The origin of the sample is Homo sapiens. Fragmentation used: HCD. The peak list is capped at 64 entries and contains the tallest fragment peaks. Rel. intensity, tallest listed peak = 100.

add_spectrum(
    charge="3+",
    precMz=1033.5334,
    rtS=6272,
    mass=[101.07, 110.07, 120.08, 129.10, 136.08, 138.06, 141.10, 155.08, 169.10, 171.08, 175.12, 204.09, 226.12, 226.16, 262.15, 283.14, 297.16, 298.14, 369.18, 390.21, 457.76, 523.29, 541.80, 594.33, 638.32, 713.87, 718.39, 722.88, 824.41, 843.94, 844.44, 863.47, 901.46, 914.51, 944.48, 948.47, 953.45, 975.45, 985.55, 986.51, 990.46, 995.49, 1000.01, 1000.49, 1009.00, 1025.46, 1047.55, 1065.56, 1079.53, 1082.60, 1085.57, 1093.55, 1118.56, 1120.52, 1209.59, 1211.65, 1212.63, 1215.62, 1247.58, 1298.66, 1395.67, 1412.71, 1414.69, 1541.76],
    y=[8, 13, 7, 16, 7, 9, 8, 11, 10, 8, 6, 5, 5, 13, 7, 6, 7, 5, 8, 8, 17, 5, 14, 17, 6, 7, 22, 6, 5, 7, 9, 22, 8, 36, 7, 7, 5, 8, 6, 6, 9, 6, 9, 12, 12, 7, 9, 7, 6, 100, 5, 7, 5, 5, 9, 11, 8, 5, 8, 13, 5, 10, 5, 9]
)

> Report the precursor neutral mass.
Computed: 3097.578 Da. Method: (m/z − 1.00728) × 3.

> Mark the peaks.
101.07 immonium Q | 141.10 int(PA-CO) | 169.10 int(PA) | 175.12 y1 | 226.16 b2 | 262.15 y2 | 297.16 int(PAQ) | 298.14 int(PAE) | 369.18 int(PAEA) | 390.21 y3 | 457.76 y8²⁺ | 523.29 b5 | 541.80 y10²⁺ | 594.33 b6 | 713.87 b15-H2O²⁺ | 718.39 y6 | 722.88 b15²⁺ | 843.94 b17²⁺ | 844.44 b17²⁺ 13C | 863.47 b9 | 914.51 y8 | 944.48 b19²⁺ | 985.55 y9 | 1000.49 b20-NH3²⁺ | 1009.00 b20²⁺ | 1047.55 b11 | 1082.60 y10 | 1118.56 y21²⁺ | 1211.65 y11 | 1298.66 y12 | 1412.71 y13 | 1541.76 y14

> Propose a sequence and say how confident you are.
{"PKPAEAPTAPSPAQTLENSEPAPVSQLQSR": 0.99}

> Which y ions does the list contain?
y1, y2, y3, y6, y8, y9, y10, y11, y12, y13, y14 and y21.